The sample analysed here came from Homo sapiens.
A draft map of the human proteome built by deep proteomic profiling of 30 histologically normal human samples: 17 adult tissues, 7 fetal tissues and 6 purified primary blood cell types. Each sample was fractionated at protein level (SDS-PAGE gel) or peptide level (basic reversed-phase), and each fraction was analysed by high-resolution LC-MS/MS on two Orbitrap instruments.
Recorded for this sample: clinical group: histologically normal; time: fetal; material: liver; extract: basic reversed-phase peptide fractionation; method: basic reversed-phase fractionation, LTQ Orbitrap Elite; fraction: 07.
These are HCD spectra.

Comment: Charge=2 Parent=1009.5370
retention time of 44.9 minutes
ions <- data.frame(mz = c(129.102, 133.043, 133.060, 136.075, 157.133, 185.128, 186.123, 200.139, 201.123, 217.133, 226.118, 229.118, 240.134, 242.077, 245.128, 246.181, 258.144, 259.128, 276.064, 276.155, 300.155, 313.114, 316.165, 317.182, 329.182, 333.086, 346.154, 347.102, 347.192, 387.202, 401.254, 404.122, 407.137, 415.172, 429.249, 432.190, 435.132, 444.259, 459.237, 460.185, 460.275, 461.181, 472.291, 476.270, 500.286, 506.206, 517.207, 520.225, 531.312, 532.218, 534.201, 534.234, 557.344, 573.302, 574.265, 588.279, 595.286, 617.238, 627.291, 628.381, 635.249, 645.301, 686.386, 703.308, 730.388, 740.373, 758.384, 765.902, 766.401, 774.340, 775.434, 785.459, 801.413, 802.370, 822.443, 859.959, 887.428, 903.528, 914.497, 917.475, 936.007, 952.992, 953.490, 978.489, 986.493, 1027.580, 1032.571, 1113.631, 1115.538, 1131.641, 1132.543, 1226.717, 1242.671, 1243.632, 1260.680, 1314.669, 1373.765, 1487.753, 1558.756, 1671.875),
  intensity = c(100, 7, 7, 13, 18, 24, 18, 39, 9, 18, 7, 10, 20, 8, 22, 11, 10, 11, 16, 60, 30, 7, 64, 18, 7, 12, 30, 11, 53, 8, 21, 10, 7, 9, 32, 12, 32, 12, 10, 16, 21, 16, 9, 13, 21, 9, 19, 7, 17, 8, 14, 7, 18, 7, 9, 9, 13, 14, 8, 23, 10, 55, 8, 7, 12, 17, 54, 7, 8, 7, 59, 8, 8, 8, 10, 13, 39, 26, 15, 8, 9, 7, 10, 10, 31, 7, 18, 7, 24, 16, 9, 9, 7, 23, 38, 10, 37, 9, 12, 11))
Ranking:
* IADC(+57.02)GKIEVEKPFAIAKE 99%
Formula: C90H148N22O28S; Monoisotopic mass: 2017.0554 Da; Explained intensity: 69%; Bonds covered: 16 of 17; Protein match: Peptidyl-prolyl cis-trans isomerase B (PPIB, P23284); Protein positions: 199-216; Organism: Homo sapiens
Marked peaks: 133.04 [immonium C(cam)], 157.13 [a2], 185.13 [b2], 186.12 [internal-GK], 200.14 [internal-AK], 201.12 [internal-EV-CO], 217.13 [internal-PF-CO], 229.12 [internal-EV], 245.13 [internal-PF], 258.14 [y2-H2O], 259.13 [y2-NH3], 276.06 [internal-DC(+57.02)], 276.16 [y2], 300.16 [b3], 316.17 [internal-PFA], 329.18 [y3-H2O], 333.09 [internal-DC(+57.02)G], 346.15 [internal-C(+57.02)GK], 347.10 [internal-ADC(+57.02)], 347.19 [y3], 404.12 [internal-ADC(+57.02)G], 429.25 [internal-PFAI], 432.19 [a4], 444.26 [internal-KPFA], 459.24 [internal-C(+57.02)GKI], 460.19 [b4], 460.28 [y4], 461.18 [internal-DC(+57.02)GK], 500.29 [internal-PFAIA], 517.21 [b5], 531.31 [y5], 627.29 [b6-H2O], 628.38 [internal-PFAIAK], 645.30 [b6], 730.39 [a7], 740.37 [b7-H2O], 758.38 [b7], 775.43 [y7], 859.96 [y15²⁺], 887.43 [b8], 903.53 [y8], 917.48 [y16²⁺], 936.01 [b17²⁺], 952.99 [y17²⁺], 953.49 [y17²⁺ isotope], 986.49 [b9], 1032.57 [y9], 1113.63 [y10-H2O], 1115.54 [b10], 1131.64 [y10], 1242.67 [y11-H2O], 1243.63 [b11], 1260.68 [y11], 1373.77 [y12], 1487.75 [b13], 1671.88 [b15]